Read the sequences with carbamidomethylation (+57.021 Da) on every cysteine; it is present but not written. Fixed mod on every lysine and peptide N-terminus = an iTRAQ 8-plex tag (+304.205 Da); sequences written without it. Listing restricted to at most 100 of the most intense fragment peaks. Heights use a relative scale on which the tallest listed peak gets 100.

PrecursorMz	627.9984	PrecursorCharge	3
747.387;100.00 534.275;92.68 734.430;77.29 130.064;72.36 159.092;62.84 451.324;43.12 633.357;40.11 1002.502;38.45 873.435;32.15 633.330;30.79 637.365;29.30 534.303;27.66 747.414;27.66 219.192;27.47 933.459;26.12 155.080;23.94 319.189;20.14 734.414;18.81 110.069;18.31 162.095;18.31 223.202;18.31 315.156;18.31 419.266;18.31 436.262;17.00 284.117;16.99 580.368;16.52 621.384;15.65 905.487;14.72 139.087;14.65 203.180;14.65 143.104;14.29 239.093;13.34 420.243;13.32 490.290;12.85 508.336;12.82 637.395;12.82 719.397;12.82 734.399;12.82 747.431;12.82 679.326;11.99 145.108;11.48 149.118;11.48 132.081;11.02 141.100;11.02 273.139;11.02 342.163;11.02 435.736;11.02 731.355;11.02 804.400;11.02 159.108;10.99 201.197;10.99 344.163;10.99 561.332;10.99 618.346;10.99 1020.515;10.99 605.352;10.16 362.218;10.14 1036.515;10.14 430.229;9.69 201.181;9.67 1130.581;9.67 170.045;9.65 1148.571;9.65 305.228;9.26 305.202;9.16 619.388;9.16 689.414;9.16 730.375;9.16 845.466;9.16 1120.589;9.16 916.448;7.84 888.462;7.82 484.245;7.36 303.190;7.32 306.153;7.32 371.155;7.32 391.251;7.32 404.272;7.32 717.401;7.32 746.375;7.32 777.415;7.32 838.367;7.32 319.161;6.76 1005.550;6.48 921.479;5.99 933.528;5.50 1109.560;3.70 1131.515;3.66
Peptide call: NDVNWSQPGEK, confident, 99%
Modifications: only the fixed ones; Elemental formula: C68[13C]14H128N22[15N]2O26; Intensity explained: 39%; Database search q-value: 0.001; Neutral mass: 1880.973 Da
Assigned peaks: 747.387 is b4, 534.275 is b2, 734.430 is y4, 159.092 is immonium W, 451.324 is y1, 633.357 is b3, 1002.502 is b6-H2O, 933.459 is b5, 319.189 is y3++, 580.368 is y2, 719.397 is a4, 1020.515 is b6, 605.352 is a3, 1148.571 is b7, 730.375 is b4-NH3, 845.466 is y5-NH3, 916.448 is b5-NH3, 717.401 is y4-NH3, 1131.515 is b7-NH3

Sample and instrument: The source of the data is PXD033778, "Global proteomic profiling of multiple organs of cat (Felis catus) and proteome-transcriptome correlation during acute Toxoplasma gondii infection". Biological source: Felis catus. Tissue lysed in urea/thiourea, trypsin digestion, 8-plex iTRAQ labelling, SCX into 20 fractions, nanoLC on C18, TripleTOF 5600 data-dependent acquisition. Experimental condition: time: 7 days post-infection. Peptides were produced with trypsin as the protease. These spectra were measured on TripleTOF 5600.